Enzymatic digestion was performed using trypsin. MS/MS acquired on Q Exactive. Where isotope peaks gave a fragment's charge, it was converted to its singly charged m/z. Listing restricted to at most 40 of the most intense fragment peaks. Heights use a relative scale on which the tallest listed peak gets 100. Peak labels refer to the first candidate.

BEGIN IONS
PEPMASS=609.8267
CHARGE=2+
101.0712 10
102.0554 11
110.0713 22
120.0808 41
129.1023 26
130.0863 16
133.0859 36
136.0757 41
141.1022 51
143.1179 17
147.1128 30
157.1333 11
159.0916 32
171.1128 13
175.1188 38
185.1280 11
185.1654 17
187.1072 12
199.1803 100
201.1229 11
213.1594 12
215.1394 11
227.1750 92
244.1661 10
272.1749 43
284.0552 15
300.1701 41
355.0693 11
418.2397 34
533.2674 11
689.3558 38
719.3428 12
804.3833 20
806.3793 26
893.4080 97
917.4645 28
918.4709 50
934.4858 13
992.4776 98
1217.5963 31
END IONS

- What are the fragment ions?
  y1 at 175.1188; y4 at 418.2397; y5 at 533.2674; y6 at 719.3428; y7 at 806.3793; y8 at 893.4080; y9 at 992.4776; b2 at 227.1750; a2 at 199.1803; LV-CO internal at 185.1654; VS internal at 187.1072; LV internal at 213.1594; W immonium at 159.0916

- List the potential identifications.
  LLVSSWDGSVR
Confidence in the match: secure, 99%

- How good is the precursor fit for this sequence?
  Expected m/z 609.8275; deviation -1.3 ppm.

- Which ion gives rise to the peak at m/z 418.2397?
  You are looking at y4 at m/z 418.2397, which corresponds to the last 4 residues (GSVR), charge 1+.